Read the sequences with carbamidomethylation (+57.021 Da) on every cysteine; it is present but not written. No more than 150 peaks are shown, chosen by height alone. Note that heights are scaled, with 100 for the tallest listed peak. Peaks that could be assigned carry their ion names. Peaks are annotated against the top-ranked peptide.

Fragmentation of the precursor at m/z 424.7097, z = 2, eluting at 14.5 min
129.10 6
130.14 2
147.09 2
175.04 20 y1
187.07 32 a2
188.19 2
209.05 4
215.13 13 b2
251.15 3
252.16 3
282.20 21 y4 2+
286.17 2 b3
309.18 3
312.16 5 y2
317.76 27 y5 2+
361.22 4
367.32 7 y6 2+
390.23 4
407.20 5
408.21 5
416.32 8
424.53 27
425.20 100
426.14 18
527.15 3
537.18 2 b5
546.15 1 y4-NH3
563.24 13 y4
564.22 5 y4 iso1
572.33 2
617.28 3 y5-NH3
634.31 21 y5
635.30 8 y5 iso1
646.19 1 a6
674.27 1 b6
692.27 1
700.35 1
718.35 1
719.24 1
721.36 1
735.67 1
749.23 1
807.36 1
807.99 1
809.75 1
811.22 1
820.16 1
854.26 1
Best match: DVAHNHR - near certain
Modified residues: none
Elemental formula: C34H53N15O11
Cleavages seen: 5 of 6
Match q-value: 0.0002
Taxon: Mus musculus
Order taken from the database: H4-N5

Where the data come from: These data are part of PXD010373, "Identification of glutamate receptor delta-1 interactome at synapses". Sample species: Mus musculus. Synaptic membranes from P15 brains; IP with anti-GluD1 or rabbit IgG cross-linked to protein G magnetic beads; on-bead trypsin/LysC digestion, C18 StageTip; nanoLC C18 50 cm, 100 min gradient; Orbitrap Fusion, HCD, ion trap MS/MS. Recorded for this sample: strain: Swiss; material: brain synaptic membrane fraction; time: postnatal day 15; extract: immunoprecipitation, on-bead tryptic digest. Digested with trypsin. For these measurements the instrument was Orbitrap Fusion Lumos and fragmentation was done by HCD. Low-resolution MS/MS; allow 0.5 m/z on fragment masses.